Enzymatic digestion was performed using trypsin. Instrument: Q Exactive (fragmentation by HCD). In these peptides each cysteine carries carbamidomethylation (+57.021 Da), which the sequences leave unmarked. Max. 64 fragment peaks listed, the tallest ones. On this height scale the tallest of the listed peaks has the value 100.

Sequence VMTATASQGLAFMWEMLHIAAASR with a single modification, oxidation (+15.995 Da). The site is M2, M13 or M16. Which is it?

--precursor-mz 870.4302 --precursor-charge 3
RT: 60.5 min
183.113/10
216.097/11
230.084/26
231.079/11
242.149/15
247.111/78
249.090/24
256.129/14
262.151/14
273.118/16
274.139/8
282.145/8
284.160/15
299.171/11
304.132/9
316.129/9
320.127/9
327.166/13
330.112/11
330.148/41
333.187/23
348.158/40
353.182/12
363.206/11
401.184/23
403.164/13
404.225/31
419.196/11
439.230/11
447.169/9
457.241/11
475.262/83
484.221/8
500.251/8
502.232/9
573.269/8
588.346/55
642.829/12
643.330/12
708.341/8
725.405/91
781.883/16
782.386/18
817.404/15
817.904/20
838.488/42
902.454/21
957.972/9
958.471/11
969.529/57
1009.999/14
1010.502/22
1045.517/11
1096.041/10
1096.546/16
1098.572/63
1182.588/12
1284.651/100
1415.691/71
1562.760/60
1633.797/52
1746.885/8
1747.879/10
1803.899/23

A modification at M2 accounts for b2 at 247.111, y12 at 1415.691 and y13 at 1562.760, whereas one at M13 does not. The observation of b2 at 247.111, y11 at 1284.651 and y12 at 1415.691 is consistent with M2 and inconsistent with M16. With the modification at M2, the peptide reads VM(ox)TATASQGLAFMWEMLHIAAASR.

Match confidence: 0.99
Marked peaks: 1284.651 (y11); 725.405 (y7); 475.262 (y5); 247.111 (b2); 1415.691 (y12); 1098.572 (y10); 1562.760 (y13); 969.529 (y9); 588.346 (y6); 1633.797 (y14); 838.488 (y8); 330.148 (b3-H2O); 348.158 (b3); 404.225 (y4); 249.090 (int(M(ox)T)); 1803.899 (y16); 401.184 (b4-H2O); 333.187 (y3); 1010.502 (y18++ M+1); 902.454 (y16++); 817.904 (y14++ M+1); 782.386 (y13++ M+1); 273.118 (int(SQG)); 781.883 (y13++); 1096.546 (y20++ M+1); 817.404 (y14++); 284.160 (b3-CH4SO); 242.149 (int(GLA)); 256.129 (int(TAT-H2O)); 1009.999 (y18++); 262.151 (y2); 643.330 (y11++ M+1); 642.829 (y11++); 299.171 (int(QGL)); 363.206 (y7++); 216.097 (int(SQ)); 958.471 (b10-H2O); 1045.517 (y19++); 419.196 (b4); 231.079 (int(M(ox)T-H2O)); 183.113 (b2-CH4SO); 1096.041 (y20++); 1747.879 (y15 M+1); 447.169 (int(MWE)); 320.127 (int(M(ox)TA)); 502.232 (b5-H2O); 957.972 (y17-NH3++); 316.129 (int(WE)); 573.269 (b6-H2O); 274.139 (int(TAT)); 1746.885 (y15)